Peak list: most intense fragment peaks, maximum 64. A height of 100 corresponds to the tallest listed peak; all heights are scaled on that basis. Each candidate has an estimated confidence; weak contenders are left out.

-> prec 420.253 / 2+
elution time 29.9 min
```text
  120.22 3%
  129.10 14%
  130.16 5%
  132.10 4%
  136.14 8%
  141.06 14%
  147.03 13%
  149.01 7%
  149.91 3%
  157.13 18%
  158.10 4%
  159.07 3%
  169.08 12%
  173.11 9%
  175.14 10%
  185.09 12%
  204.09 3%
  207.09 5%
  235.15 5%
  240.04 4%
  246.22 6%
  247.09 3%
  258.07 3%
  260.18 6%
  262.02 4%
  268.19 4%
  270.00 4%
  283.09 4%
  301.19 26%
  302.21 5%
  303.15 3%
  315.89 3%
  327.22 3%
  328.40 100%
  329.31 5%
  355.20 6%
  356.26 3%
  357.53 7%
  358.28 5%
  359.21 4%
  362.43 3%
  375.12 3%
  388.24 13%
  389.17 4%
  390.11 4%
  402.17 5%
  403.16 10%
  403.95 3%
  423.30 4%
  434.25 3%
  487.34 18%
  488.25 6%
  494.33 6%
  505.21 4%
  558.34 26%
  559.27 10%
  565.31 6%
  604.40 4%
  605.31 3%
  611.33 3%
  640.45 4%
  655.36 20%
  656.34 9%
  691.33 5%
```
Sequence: LAPAVSPGK [confident]
Chemical formula: C38H66N10O11 | Theoretical neutral mass: 838.4913 Da | Bond coverage: 7 of 8 | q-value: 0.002 | Precursor neutral mass: 838.491 Da | Order not fixed by the main ion series: L1-A2
Explained peaks:
```text
  120.22 3% "?"
  129.10 14% "y1-H2O"
  130.16 5% "?"
  132.10 4% "?"
  136.14 8% "?"
  141.06 14% "?"
  147.03 13% "y1"
  149.01 7% "?"
  149.91 3% "?"
  157.13 18% "a2"
  158.10 4% "?"
  159.07 3% "?"
  169.08 12% "?"
  173.11 9% "?"
  175.14 10% "?"
  185.09 12% "b2"
  204.09 3% "y2"
  207.09 5% "?"
  235.15 5% "?"
  240.04 4% "?"
  246.22 6% "?"
  247.09 3% "?"
  258.07 3% "?"
  260.18 6% "?"
  262.02 4% "?"
  268.19 4% "?"
  270.00 4% "?"
  283.09 4% "?"
  301.19 26% "y3"
  302.21 5% "?"
  303.15 3% "?"
  315.89 3% "?"
  327.22 3% "?"
  328.40 100% "y7++"
  329.31 5% "?"
  355.20 6% "?"
  356.26 3% "?"
  357.53 7% "?"
  358.28 5% "?"
  359.21 4% "?"
  362.43 3% "?"
  375.12 3% "?"
  388.24 13% "y4"
  389.17 4% "y4 iso1"
  390.11 4% "?"
  402.17 5% "?"
  403.16 10% "?"
  403.95 3% "?"
  423.30 4% "?"
  434.25 3% "b5-H2O"
  487.34 18% "y5"
  488.25 6% "y5 iso1"
  494.33 6% "?"
  505.21 4% "?"
  558.34 26% "y6"
  559.27 10% "y6 iso1"
  565.31 6% "?"
  604.40 4% "?"
  605.31 3% "?"
  611.33 3% "?"
  640.45 4% "?"
  655.36 20% "y7"
  656.34 9% "y7 iso1"
  691.33 5% "?"
```

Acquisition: Proteins were cut into peptides with trypsin. Note that the data were acquired on Orbitrap Fusion with HCD fragmentation. Fragments were measured at unit resolution, so match them within 0.5 m/z.